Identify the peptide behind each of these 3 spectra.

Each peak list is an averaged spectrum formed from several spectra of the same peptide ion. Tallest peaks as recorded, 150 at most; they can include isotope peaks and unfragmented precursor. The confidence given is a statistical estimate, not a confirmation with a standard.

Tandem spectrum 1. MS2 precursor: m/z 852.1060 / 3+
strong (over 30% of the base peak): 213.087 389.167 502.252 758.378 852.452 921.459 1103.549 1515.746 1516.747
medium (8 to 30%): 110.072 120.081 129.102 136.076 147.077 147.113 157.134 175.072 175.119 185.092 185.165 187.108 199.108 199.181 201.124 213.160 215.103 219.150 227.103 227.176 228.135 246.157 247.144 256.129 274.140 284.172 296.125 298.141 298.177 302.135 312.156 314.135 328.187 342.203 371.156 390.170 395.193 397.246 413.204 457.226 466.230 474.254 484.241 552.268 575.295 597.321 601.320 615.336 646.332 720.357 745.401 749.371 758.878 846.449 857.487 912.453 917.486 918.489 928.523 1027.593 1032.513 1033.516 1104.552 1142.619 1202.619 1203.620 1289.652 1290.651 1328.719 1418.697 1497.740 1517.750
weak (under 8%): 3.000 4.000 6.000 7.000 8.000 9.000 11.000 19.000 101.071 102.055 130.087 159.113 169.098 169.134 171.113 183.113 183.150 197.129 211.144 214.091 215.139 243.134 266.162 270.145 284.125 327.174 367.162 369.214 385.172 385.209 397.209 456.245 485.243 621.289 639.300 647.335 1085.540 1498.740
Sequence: SSVDILVPDLPESVADATVATW(kyn)HK
Match probability: 99%
Modifications: oxidation to kynurenine on W22
Theoretical neutral mass: 2553.2962 Da
Cleavages seen: 18 of 23
Protein match: Dihydrolipoyllysine-residue succinyltransferase component of 2-oxoglutarate dehydrogenase complex (sucB, P0AFG6)
Fragment matches: 213.087: internal PD, 389.167: b4, 1515.746: y14, 1103.549: y10, 1516.747: y14 iso1, 758.378: y14(2+), 502.252: b5, 342.203: internal DIL, 175.072: b2, 758.878: y14(2+) iso1, 484.241: b5-H2O, 256.129: b3-H2O, 201.124: internal TV, 646.332: y5, 227.103: internal PE, 474.254: a5, 1104.552: y10 iso1, 110.072: Imm-H, 917.486: y8, 1032.513: y9, 284.172: y2, 597.321: b6-H2O, 1289.652: y12, 302.135: internal SVD, 314.135: internal PES, 227.176: internal IL, 371.156: b4-H2O, 615.336: b6, 129.102: y1-H2O, 1517.750: y14 iso2, 575.295: y4, 312.156: internal VPD, 185.092: internal PD-CO, 147.113: y1, 1202.619: y11, 1290.651: y12 iso1, 846.449: y7, 199.181: internal IL-CO, 187.108: internal SV, 199.108: internal PE-CO, 215.103: internal VD, 185.165: internal LV-CO, 328.187: internal VDI, 147.077: a2, 1033.516: y9 iso1, 390.170: b4 iso1, 745.401: y6, 552.268: internal PDLPE, 749.371: y14-H2O(2+), 1418.697: y13, 912.453: y17-NH3(2+), 1497.740: y14-H2O, 274.140: b3, 918.489: y8 iso1, 296.125: internal PES-H2O, 213.160: internal LV, 1203.620: y11 iso1, 413.204: internal PESV, 266.162: y2-H2O, 639.300: internal PDLPES, 183.150: internal LP-CO, 214.091: internal PD iso1, 171.113: internal VA, 647.335: y5 iso1, 130.087: y1-NH3, 197.129: internal VP, 1085.540: y10-H2O, 1498.740: y14-H2O iso1, 284.125: internal SVD-H2O, 169.098: internal SV-H2O, 102.055: Imm-E, 169.134: internal VP-CO, 211.144: internal LP, 159.113: internal SV-CO, 485.243: b5-H2O iso1, 183.113: internal TV-H2O

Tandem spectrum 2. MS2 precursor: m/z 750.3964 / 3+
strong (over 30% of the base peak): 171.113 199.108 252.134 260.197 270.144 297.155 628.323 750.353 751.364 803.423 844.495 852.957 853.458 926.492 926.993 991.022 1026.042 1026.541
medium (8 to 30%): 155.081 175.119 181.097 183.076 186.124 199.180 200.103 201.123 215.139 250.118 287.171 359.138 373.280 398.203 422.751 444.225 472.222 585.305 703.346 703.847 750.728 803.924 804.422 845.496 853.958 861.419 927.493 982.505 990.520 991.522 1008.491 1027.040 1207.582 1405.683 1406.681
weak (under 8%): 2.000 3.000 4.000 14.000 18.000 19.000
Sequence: TPAQFVGYRGDAAAPTC(cam)ILLK
Match probability: 90%
Modifications: carbamidomethylation on C17
Theoretical neutral mass: 2248.1674 Da
Cleavages seen: 8 of 20
Protein match: Malate synthase G (glcB, P37330)
Fragment matches: 171.113: a2, 199.108: b2, 926.993: y17(2+) iso1, 844.495: y7, 926.492: y17(2+), 1026.541: y19(2+) iso1, 297.155: internal PAQ, 260.197: y2, 270.144: b3, 1026.042: y19(2+), 803.423: y15(2+), 991.022: y18(2+) iso1, 852.957: y16(2+), 252.134: b3-H2O, 853.458: y16(2+) iso1, 990.520: y18(2+), 803.924: y15(2+) iso1, 398.203: b4, 927.493: y17(2+) iso2, 1027.040: y19(2+) iso2, 373.280: y3, 845.496: y7 iso1, 991.522: y18(2+) iso2, 472.222: internal PTC(cam)I, 1405.683: b14, 200.103: internal AQ, 444.225: internal PAQF, 359.138: internal PTC(cam), 1406.681: b14 iso1, 853.958: y16(2+) iso2, 422.751: y7(2+), 585.305: internal PTC(cam)IL, 804.422: y15(2+) iso2, 703.346: b14(2+), 181.097: b2-H2O, 703.847: b14(2+) iso1

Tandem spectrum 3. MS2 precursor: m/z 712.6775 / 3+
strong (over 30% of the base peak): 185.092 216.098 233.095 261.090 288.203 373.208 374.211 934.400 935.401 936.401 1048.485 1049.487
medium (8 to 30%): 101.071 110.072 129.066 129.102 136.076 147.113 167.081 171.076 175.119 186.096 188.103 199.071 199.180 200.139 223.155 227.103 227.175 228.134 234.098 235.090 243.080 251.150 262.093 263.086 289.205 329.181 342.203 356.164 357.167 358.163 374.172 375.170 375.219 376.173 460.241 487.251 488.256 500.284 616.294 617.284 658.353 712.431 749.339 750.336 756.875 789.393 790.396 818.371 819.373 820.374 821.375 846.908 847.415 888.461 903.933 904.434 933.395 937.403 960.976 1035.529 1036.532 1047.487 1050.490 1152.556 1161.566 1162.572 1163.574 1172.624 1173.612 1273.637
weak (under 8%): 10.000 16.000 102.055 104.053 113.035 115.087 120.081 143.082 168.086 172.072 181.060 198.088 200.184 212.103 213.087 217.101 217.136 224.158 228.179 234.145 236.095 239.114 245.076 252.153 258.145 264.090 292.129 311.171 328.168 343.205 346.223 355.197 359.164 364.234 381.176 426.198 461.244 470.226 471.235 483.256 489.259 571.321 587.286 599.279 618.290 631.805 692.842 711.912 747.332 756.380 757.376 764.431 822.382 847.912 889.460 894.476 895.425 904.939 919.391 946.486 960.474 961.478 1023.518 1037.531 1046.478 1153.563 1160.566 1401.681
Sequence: TNLN(deam)YQQTHFVMSAPDIR
Match probability: 99%
Modifications: deamidation on N4
Theoretical neutral mass: 2135.0106 Da
Cleavages seen: 12 of 17
Protein match: Probable GTP-binding protein EngB (engB, P0A6P7)
Fragment matches: 288.203: y2, 216.098: b2, 789.393: y7, 888.461: y8, 110.072: Imm-H, 1035.529: y9, 175.119: y1, 658.353: y6, 904.434: y15(2+), 289.205: y2 iso1, 500.284: y4, 101.071: Imm-Q, 846.908: y14(2+), 329.181: b3, 1036.532: y9 iso1, 790.396: y7 iso1, 136.076: Imm-Y, 1273.637: y11, 756.875: y13-NH3(2+), 188.103: a2, 199.071: b2-NH3, 847.415: y14(2+) iso1, 120.081: Imm-F, 426.198: b4-H2O, 889.460: y8 iso1, 571.321: y5, 757.376: y13-NH3(2+) iso1, 217.101: b2 iso1, 104.053: Imm-M, 904.939: y15(2+) iso1, 895.425: y15-H2O(2+), 756.380: y13-H2O(2+), 198.088: b2-H2O, 1037.531: y9 iso2, 847.912: y14(2+) iso2, 483.256: y4-NH3, 692.842: y12-NH3(2+), 311.171: b3-H2O

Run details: This one is from Escherichia coli. Dissociation method: HCD.